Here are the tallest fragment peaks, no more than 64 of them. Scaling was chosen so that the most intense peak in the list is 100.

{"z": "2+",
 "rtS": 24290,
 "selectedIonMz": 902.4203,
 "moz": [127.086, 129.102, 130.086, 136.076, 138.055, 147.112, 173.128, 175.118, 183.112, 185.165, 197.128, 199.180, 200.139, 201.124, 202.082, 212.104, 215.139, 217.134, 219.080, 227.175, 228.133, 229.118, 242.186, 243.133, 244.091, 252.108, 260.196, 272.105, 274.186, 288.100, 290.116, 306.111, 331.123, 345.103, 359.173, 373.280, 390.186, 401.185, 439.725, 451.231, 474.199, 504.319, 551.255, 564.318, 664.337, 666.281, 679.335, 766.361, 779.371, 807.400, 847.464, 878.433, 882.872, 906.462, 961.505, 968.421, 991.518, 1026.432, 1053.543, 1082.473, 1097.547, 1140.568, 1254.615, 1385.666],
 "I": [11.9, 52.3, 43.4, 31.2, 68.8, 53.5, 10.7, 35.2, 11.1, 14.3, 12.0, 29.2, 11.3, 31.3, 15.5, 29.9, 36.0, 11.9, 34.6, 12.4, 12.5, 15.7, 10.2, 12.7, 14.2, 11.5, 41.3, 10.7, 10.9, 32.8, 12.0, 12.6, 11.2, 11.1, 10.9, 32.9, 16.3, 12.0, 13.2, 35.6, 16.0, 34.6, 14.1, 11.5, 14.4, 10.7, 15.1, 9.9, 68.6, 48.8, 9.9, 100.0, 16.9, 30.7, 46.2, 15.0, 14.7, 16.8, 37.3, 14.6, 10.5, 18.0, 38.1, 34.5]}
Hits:
1. AM(ox)SIMNSFVQDIFER - confident
Elemental formula: C78H122N20O25S2 | Bonds covered: 12 of 14
Fragment annotation: 175.118 y1, 219.080 b2, 288.100 b3-H2O, 306.111 b3, 359.173 int IMN, 401.185 b4-H2O, 451.231 y3, 564.318 y4, 679.335 y5, 807.400 y6, 906.462 y7, 1053.543 y8, 1140.568 y9, 1254.615 y10, 1385.666 y11

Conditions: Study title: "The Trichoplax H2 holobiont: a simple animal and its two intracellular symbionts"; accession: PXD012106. Taxonomy: Trichoplax sp. H2. Proteins were cut into peptides with trypsin. Mass spectrometer: Q Exactive. Fragmentation method: HCD.